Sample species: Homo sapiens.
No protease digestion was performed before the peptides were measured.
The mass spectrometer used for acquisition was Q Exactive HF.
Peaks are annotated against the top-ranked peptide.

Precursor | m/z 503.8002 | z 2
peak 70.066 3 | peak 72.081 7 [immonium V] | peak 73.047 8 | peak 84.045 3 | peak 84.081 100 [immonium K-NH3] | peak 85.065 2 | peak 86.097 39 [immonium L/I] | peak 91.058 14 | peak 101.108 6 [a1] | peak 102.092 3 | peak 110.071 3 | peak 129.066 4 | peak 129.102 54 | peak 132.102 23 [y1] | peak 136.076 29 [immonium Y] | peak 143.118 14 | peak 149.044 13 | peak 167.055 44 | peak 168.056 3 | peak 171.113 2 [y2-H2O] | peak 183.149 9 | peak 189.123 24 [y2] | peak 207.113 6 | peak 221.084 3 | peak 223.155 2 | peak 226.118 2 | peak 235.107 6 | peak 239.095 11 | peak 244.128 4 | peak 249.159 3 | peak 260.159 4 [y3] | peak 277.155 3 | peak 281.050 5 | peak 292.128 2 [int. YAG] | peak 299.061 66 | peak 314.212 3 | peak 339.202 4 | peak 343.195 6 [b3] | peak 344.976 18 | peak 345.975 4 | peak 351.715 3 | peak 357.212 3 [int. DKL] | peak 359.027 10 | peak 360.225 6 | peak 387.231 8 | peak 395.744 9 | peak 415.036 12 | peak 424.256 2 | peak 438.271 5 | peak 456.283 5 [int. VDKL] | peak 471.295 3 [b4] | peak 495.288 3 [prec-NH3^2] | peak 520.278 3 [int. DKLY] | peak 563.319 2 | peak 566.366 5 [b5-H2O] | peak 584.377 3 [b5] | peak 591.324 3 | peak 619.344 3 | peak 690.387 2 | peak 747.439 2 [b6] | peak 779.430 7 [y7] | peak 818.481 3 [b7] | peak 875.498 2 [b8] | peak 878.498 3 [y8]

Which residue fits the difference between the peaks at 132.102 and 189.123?
Gap: 57.021 | Match: glycine (G) | Residue mass: 57.021

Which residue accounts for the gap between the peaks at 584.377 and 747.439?
The residue mass of tyrosine (Y) is 163.063, which matches the gap of 163.062.

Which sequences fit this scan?
KVDKLYAGL (confident)

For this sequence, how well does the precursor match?
Referenced to the computed m/z of 503.8002, the error is 0.0 ppm.